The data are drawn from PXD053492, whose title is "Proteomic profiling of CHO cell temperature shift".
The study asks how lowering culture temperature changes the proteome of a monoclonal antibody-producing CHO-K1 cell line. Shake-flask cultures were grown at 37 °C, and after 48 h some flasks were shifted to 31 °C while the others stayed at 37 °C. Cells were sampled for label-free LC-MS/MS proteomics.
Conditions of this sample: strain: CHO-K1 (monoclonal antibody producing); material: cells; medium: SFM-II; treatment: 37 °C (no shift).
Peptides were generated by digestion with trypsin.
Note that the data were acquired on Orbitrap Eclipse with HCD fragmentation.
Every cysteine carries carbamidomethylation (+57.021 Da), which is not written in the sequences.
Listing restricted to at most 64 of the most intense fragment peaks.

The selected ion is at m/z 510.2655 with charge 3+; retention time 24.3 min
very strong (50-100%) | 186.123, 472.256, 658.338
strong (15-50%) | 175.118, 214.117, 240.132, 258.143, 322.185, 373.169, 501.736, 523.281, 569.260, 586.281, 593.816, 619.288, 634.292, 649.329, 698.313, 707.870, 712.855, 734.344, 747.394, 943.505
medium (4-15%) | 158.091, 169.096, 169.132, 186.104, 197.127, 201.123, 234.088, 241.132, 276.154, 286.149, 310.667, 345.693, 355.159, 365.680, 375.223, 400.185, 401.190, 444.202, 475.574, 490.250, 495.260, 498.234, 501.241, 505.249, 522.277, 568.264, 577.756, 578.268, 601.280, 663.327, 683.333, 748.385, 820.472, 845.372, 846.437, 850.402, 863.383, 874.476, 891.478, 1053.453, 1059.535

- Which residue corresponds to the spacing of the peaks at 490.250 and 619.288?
  The interval measures 129.038 and matches glutamate (E), residue mass 129.043.

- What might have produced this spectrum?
  1) NVEKDPVKEDVEK	0.99

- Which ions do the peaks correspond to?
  [(276.154, "y2"), (375.223, "y3"), (490.250, "y4"), (619.288, "y5"), (943.505, "y8"), (472.256, "y8++"), (593.816, "y10++"), (658.338, "y11++"), (707.870, "y12++"), (214.117, "b2"), (586.281, "b5"), (683.333, "b6"), (258.143, "y2-H2O"), (601.280, "y5-H2O"), (365.680, "y6-NH3++"), (649.329, "y11-H2O++"), (568.264, "b5-H2O"), (569.260, "b5-NH3"), (186.123, "a2"), (169.132, "internal PV-CO"), (197.127, "internal PV"), (355.159, "internal EKD-H2O"), (373.169, "internal EKD")]

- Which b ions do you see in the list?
  b2, b5 and b6.

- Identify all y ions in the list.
  y2, y3, y4, y5, y8, y10, y11 and y12.

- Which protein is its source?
  Probable global transcription activator SNF2L2 isoform X7 (LOC100770307, A0A9J7JJ57), residues 1353 to 1365 (other genes whose proteins hold it: 5).

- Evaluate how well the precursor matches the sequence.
  The mass error is -2.2 ppm, as the calculated m/z is 510.2666.